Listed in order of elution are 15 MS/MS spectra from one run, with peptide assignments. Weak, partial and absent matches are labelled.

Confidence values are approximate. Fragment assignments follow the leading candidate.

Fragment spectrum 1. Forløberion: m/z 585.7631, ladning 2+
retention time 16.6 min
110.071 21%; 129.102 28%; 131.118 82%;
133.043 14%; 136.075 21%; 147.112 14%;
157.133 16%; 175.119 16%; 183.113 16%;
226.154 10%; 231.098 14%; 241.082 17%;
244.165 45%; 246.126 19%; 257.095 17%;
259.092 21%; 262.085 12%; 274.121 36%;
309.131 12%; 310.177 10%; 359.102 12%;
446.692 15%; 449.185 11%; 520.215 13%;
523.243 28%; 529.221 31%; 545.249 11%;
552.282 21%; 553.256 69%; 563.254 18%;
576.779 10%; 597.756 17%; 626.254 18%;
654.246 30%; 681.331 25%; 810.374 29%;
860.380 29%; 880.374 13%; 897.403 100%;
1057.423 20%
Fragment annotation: 147.112 = y1, 244.165 = y2, 552.282 = y5, 681.331 = y6, 810.374 = y7, 897.403 = y8, 1057.423 = y9, 529.221 = y9++, 274.121 = b2, 129.102 = y1-H2O, 226.154 = y2-H2O, 880.374 = y8-NH3, 520.215 = y9-H2O++, 246.126 = a2, 231.098 = internal-EQ[+0.9840]-CO, 241.082 = internal-EQ[+0.9840]-H2O, 259.092 = internal-EQ[+0.9840], 309.131 = internal-GNH, 110.071 = H immonium, 133.043 = C(cam) immonium
Peptide: LC[+57.0215]SEQ[+0.9840]GNHPK (strong, 90%); else LC[+57.0215]SEQGN[+0.9840]HPK (very weak, 10%)
The peaks do not settle the modification site.
Formula: C47H75N15O18S
Theoretical neutral mass: 1169.5135 Da
From protein: Myosin-11 (Myh11, O08638)
Stretches of unproven order: G6-H8

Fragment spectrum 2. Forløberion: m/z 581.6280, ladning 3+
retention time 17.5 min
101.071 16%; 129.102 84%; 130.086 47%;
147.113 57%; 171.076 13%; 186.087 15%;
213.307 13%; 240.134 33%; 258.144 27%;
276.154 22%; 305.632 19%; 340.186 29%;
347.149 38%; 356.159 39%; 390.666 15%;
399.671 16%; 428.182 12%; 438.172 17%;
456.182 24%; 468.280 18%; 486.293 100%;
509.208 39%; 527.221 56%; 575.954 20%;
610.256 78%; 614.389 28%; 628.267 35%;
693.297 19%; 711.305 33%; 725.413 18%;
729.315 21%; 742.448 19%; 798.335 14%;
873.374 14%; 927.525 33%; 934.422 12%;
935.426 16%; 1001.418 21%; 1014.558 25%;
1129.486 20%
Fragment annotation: 147.113 = y1, 276.154 = y2, 486.293 = y4, 614.389 = y5, 742.448 = y6, 927.525 = y8, 1014.558 = y9, 456.182 = b4, 527.221 = b5, 628.267 = b6, 729.315 = b7, 873.374 = b9, 1001.418 = b10, 1129.486 = b11, 129.102 = y1-H2O, 130.086 = y1-NH3, 258.144 = y2-H2O, 468.280 = y4-H2O, 725.413 = y6-NH3, 438.172 = b4-H2O, 509.208 = b5-H2O, 610.256 = b6-H2O, 305.632 = b6-H2O++, 711.305 = b7-H2O, 356.159 = b7-H2O++, 798.335 = b8-H2O, 399.671 = b8-H2O++, 428.182 = b9-H2O++, 575.954 = precursor-NH3+++, 186.087 = internal-GQ, 340.186 = internal-PLE, 101.071 = Q immonium
Peptide: [+57.0215]-HSSSATTSGQQKPLEK (moderate, 70%)

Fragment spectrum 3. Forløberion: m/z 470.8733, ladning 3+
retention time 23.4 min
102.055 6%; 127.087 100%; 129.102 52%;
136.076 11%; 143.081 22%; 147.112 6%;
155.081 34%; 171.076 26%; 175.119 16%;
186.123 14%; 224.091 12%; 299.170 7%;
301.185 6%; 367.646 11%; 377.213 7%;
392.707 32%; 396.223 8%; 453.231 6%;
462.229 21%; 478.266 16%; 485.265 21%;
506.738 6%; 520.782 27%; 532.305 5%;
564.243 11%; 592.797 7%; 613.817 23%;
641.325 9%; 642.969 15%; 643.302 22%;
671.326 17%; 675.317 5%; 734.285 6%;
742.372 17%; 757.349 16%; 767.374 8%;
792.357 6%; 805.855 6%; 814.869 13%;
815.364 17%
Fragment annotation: 147.112 = y1, 564.243 = y4, 792.357 = y6, 224.091 = b3++, 734.285 = b6, 367.646 = b6++, 129.102 = y1-H2O, 102.055 = E immonium
Peptide: DH[+57.0215]HTADLC[+57.0215]QEK (very weak, 15%); else DHH[+57.0215]TADLC[+57.0215]QEK (very weak, 15%); else D[+57.0215]HHTADLC[+57.0215]QEK (very weak, 5%)
The peaks do not settle the modification site.

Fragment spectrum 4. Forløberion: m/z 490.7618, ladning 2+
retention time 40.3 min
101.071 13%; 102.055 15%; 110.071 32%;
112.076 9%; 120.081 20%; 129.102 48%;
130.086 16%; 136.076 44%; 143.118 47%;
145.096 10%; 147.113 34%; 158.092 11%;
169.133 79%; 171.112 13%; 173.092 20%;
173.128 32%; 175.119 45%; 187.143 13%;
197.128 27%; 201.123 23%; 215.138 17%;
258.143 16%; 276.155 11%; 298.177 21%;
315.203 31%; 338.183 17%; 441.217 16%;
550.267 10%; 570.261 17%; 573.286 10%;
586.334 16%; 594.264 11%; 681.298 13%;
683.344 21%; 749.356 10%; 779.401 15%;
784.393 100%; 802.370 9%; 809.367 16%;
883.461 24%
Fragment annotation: 175.119 = y1, 441.217 = y3, 570.261 = y4, 683.344 = y5, 784.393 = y6, 883.461 = y7, 197.128 = b2, 298.177 = b3, 158.092 = y1-NH3, 169.133 = a2, 173.128 = internal-VT-CO, 187.143 = internal-TL-CO, 201.123 = internal-VT, 215.138 = internal-TL, 102.055 = E immonium, 110.071 = H immonium
Peptide: PVTLEHER (very strong, 99%)
Formula: C42H69N13O14
Theoretical neutral mass: 979.5087 Da
From protein: Lysophosphatidylserine lipase ABHD12 (Abhd12, Q99LR1)
Peptide ends: one end was not made by the enzyme
Stretches of unproven order: H6-E7

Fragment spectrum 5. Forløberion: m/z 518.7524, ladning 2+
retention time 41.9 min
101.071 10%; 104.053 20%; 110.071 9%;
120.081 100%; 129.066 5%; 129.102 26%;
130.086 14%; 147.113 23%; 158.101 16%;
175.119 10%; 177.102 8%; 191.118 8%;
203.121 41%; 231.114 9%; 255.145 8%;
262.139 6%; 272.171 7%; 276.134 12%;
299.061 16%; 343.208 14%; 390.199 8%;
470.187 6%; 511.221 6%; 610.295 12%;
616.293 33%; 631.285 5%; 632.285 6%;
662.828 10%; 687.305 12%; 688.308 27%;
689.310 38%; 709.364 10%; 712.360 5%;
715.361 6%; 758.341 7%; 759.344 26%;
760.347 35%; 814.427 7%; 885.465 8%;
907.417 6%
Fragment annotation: 147.113 = y1, 262.139 = y2, 390.199 = y3, 616.293 = y5, 715.361 = y6, 129.102 = y1-H2O, 130.086 = y1-NH3, 758.341 = b7-NH3, 101.071 = Q immonium
Peptide: YGTVEPQDK (strong, 85%)
Formula: C45H69N11O17
Theoretical neutral mass: 1035.4873 Da
Stretches of unproven order: Y1-T3, E5-P6

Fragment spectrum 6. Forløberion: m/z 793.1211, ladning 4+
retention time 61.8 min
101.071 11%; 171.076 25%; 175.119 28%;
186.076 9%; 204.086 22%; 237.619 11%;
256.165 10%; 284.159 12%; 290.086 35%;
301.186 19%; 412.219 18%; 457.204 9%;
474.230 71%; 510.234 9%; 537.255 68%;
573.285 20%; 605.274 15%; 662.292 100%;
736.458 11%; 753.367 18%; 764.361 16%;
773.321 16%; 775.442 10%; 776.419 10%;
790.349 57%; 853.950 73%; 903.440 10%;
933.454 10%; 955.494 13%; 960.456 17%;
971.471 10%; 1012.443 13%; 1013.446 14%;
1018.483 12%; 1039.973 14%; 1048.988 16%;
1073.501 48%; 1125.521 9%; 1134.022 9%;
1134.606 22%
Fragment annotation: 175.119 = y1, 474.230 = y4, 237.619 = y4++, 605.274 = y5, 662.292 = y6, 790.349 = y7, 903.440 = y8, 960.456 = y9, 1073.501 = y10, 537.255 = y10++, 510.234 = b7, 764.361 = b19++, 933.454 = b23++, 1048.988 = b26++, 1134.022 = b28++, 457.204 = y4-NH3, 773.321 = y7-NH3, 1039.973 = b26-H2O++, 1125.521 = b28-NH3++, 171.076 = internal-P[+15.9949]G, 284.159 = internal-P[+15.9949]GL, 412.219 = internal-P[+15.9949]GLQ, 101.071 = Q immonium
Peptide: GGAGPP[+15.9949]GPEGGKGPAGPP[+15.9949]GPP[+15.9949]GASGSP[+15.9949]GLQGMP[+15.9949]GER (very weak, 30%)

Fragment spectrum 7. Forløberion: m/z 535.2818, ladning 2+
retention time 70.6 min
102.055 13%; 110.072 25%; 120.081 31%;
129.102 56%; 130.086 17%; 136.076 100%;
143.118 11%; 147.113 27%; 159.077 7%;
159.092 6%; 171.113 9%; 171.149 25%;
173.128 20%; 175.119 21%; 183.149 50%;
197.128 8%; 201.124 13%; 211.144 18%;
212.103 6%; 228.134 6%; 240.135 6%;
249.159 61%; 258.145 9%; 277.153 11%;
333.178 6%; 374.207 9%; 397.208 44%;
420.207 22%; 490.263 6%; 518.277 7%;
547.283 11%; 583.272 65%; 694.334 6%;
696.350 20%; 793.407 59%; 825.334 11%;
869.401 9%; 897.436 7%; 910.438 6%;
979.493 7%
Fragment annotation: 147.113 = y1, 333.178 = y2, 420.207 = y3, 583.272 = y4, 696.350 = y5, 793.407 = y6, 397.208 = y6++, 277.153 = b2, 374.207 = b3, 129.102 = y1-H2O, 130.086 = y1-NH3, 249.159 = a2, 183.149 = internal-LP-CO, 211.144 = internal-LP, 136.076 = Y immonium
Peptide: YLPIYSE[+57.0215]K (strong, 90%)
Formula: C51H76N10O15
Theoretical neutral mass: 1068.5492 Da
From protein: Myosin-11 (Myh11, O08638)
Stretches of unproven order: Y1-L2

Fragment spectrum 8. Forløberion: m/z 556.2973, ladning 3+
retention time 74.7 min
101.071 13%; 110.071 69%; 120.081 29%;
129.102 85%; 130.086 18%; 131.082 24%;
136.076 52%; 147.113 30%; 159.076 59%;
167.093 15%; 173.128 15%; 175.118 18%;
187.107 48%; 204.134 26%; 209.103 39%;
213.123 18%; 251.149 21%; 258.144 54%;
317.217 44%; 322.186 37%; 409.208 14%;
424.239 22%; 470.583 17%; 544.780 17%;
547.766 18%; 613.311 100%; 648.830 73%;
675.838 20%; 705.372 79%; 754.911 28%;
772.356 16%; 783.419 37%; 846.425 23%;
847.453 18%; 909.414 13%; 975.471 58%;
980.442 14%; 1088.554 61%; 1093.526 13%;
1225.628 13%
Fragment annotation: no ion series assigned
Peptide: unidentified

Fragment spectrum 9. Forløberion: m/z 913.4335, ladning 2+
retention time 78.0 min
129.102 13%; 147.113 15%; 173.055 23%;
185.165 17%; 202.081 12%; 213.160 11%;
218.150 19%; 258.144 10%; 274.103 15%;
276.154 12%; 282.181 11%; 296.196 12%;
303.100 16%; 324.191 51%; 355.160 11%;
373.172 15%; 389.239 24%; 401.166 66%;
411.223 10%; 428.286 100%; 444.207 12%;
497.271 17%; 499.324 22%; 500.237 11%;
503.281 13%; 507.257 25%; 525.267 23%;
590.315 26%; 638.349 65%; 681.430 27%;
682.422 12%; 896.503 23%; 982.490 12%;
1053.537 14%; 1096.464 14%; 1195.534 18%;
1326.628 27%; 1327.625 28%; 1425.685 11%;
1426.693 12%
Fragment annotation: 497.271 = y4, 982.490 = y8, 1053.537 = y9, 1326.628 = y11, 1425.685 = y12, 173.055 = b2, 401.166 = b4, 500.237 = b5, 213.160 = y2-H2O, 274.103 = a3, 373.172 = a4, 444.207 = internal-VSE[+57.0215]A, 1327.625 = y11 M+1, 1426.693 = y12 M+1
Peptide: DGEVVSE[+57.0215]ATQQQHEVL (weak, 40%)

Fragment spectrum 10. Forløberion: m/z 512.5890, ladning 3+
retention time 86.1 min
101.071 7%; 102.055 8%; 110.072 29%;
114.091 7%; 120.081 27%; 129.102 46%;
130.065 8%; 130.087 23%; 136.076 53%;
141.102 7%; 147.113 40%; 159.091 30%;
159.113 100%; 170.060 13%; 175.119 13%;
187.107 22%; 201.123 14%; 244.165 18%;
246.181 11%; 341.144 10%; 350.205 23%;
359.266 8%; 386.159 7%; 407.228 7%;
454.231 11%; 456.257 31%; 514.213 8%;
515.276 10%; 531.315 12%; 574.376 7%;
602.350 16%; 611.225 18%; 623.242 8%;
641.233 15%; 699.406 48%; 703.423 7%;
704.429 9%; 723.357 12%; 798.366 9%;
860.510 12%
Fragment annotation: 147.113 = y1, 246.181 = y2, 359.266 = y3, 531.315 = y5, 602.350 = y6, 699.406 = y7, 350.205 = y7++, 187.107 = b2, 641.233 = b6, 129.102 = y1-H2O, 130.087 = y1-NH3, 159.113 = a2, 341.144 = internal-PAGD, 454.231 = internal-PAGDL, 102.055 = E immonium
Peptide: SVEVSDPVPAGDLVK + an aluminium ion in place of three protons (+23.958 Da) (site open) (strong, 90%)
From protein: Protein-glutamine gamma-glutamyltransferase 2 (Tgm2, P21981)

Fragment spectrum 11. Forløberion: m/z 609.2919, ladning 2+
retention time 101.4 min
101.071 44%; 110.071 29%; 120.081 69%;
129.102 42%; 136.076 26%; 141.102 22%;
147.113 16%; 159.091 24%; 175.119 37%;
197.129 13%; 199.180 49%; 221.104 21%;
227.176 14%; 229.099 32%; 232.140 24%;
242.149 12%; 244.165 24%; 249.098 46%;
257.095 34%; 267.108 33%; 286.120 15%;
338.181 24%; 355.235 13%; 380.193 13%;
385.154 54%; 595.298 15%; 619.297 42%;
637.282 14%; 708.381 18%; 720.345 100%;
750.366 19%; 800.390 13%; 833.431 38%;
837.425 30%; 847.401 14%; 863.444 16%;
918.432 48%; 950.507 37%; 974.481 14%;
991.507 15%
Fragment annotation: 175.119 = y1, 232.140 = y2, 619.297 = y5, 720.345 = y6, 833.431 = y7, 257.095 = b2, 385.154 = b3, 229.099 = a2, 355.235 = internal-LQI, 101.071 = Q immonium
Peptide: C[+39.9949]LQITC[+57.0215]QVGR (moderate, 75%)

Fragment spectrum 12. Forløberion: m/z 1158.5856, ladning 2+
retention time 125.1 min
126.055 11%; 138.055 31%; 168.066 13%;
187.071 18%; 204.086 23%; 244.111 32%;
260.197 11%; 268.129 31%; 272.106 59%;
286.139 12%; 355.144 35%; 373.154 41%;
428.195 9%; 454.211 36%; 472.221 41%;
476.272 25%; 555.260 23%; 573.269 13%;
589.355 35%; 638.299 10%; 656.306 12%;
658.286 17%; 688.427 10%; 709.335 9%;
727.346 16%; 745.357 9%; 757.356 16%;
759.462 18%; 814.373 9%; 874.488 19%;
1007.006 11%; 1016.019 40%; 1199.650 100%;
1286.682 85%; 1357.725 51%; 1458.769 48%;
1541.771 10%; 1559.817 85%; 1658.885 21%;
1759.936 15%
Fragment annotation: 260.197 = y2, 476.272 = y4, 589.355 = y5, 688.427 = y6, 759.462 = y7, 874.488 = y8, 1199.650 = y11, 1286.682 = y12, 1357.725 = y13, 1458.769 = y14, 1559.817 = y15, 1658.885 = y16, 1759.936 = y17, 1016.019 = y19++, 187.071 = b2, 286.139 = b3, 658.286 = b6, 757.356 = b7, 1007.006 = y19-H2O++, 268.129 = b3-H2O, 244.111 = internal-PC[+71.0371]-CO, 272.106 = internal-PC[+71.0371], 355.144 = internal-PC[+71.0371]T-H2O, 373.154 = internal-PC[+71.0371]T, 472.221 = internal-VPC[+71.0371]T, 573.269 = internal-PC[+71.0371]TVT
Peptide: GEVPC[+71.0371]TVTTASPLDDAVLSELK (moderate, 75%)

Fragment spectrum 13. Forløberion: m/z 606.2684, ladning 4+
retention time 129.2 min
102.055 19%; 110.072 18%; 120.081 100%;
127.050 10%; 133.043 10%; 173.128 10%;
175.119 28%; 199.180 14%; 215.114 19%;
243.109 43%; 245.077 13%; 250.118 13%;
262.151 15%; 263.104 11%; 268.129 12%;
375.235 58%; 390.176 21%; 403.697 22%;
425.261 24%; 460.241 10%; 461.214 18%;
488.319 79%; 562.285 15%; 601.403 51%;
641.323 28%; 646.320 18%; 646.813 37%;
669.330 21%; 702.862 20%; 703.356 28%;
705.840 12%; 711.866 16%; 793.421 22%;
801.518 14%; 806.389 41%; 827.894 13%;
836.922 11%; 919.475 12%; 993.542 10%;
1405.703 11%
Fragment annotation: 175.119 = y1, 425.261 = y3, 669.330 = y5, 806.389 = y6, 403.697 = y6++, 919.475 = y7, 460.241 = y7++, 562.285 = y9++, 641.323 = y11++, 705.840 = y12++, 243.109 = b2, 390.176 = b3, 461.214 = b4, 215.114 = a2, 245.077 = internal-DE, 263.104 = internal-FD, 102.055 = E immonium, 110.072 = H immonium, 120.081 = F immonium, 133.043 = C(cam) immonium
Peptide: [+57.0215]-NAFAC[+57.0215]FDEEASGFIHEDHLR (moderate, 75%)

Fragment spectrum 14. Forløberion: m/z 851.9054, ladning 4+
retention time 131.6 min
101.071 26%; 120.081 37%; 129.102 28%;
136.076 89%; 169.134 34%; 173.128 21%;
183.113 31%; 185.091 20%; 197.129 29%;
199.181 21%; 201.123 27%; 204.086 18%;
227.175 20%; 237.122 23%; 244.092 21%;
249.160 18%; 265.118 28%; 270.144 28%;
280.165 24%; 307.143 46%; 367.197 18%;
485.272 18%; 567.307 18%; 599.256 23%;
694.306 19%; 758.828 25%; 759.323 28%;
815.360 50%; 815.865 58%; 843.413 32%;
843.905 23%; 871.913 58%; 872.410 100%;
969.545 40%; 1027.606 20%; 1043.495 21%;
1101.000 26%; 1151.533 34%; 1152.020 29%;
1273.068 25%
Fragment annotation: 307.143 = y2, 265.118 = y5+++, 694.306 = y10++, 758.828 = y11++, 871.913 = y13++, 201.123 = b2, 129.102 = y1-H2O, 183.113 = b2-H2O, 270.144 = b3-H2O, 367.197 = b4-H2O, 173.128 = a2, 101.071 = Q immonium, 136.076 = Y immonium, 759.323 = y11++ M+1, 872.410 = y13++ M+1
Peptide: LSSPVTYIDQTDDNIIIETLNHEH[+57.0215]YEC[+57.0215]K (very weak, 15%); else LSSPVTYIDQTDDNIIIETLNH[+57.0215]EHYEC[+57.0215]K (very weak, 15%); else LSSPVTYIDQTDDNIIIETLNHE[+57.0215]HYEC[+57.0215]K (very weak, 5%)
The peaks do not settle the modification site.

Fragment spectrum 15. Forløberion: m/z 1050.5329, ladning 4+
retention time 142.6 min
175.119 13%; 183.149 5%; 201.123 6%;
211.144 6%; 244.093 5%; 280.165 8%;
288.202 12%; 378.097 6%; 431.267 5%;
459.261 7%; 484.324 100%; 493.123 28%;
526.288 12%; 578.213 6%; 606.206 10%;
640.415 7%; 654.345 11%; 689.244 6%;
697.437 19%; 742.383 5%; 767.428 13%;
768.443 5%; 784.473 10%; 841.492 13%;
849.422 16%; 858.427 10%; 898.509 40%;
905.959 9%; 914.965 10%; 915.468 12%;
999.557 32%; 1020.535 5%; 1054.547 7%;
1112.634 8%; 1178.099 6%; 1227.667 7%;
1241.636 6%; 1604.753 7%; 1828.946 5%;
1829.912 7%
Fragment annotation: 175.119 = y1, 288.202 = y2, 484.324 = y4, 211.144 = b2, 459.261 = b4, 742.383 = b13++, 858.427 = b15++, 1828.946 = b16, 914.965 = b16++, 1241.636 = b22++, 849.422 = b15-H2O++, 905.959 = b16-H2O++, 1054.547 = b19-H2O++, 183.149 = a2, 431.267 = a4, 201.123 = internal-LS, 244.093 = internal-DQ, 526.288 = internal-PLSLD, 654.345 = internal-PLSLDQ, 915.468 = b16++ M+1
Peptide: IPTFPQLLTDGHYMTLPLSLDQLP[+15.9949]C[+57.0215]EDLTGGSGGAPVLR selected as M+3 (weak, 50%); else IPTFPQLLTDGHYMTLP[+15.9949]LSLDQLPC[+57.0215]EDLTGGSGGAPVLR selected as M+3 (very weak, 10%)
The peaks do not settle the modification site.

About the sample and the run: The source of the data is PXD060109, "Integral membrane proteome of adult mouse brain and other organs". Sample species: Mus musculus. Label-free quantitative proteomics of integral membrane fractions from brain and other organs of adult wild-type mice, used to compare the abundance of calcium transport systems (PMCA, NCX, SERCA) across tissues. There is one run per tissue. Recorded for this sample: genotype: wild type; material: bladder; extract: integral membrane fraction (carbonate-extracted); time: adult. Proteins were proteolysed with trypsin.